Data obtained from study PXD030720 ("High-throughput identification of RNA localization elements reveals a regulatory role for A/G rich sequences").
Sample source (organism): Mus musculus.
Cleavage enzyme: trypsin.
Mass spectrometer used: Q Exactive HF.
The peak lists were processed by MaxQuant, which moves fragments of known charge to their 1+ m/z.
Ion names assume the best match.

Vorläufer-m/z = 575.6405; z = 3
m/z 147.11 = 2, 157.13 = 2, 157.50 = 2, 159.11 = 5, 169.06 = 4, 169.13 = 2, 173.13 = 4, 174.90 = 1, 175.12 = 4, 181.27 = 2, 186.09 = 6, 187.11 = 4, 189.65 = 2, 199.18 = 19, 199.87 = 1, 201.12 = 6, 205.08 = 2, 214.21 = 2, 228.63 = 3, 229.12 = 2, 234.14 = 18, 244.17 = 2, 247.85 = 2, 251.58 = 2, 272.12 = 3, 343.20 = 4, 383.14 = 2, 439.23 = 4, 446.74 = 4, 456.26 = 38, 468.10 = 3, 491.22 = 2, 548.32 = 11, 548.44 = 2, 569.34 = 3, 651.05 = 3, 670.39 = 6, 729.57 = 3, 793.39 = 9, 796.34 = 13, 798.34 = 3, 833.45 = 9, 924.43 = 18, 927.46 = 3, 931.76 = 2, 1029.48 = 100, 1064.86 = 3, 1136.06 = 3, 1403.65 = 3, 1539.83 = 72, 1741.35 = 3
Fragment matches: 175.12: y1 +R; 456.26: y4 +PPS; 228.63: y4++; 569.34: y5 +L; 670.39: y6 +T; 833.45: y7 +Y; 1539.83: y13; 186.09: b2 +GQ; 793.39: b7; 446.74: b8++ +V; 439.23: y4-NH3; 169.06: b2-NH3
Candidate sequences: {"GQPREPQVYTLPPSR": "99%"}
Elemental formula: C76H121N23O23 | Precursor mass error: -0.5 ppm | Bonds covered: 7 of 14 | Precursor neutral mass: 1723.900 Da | Order not shown by the fragments: G1-Q2, P3-Q7, P12-S14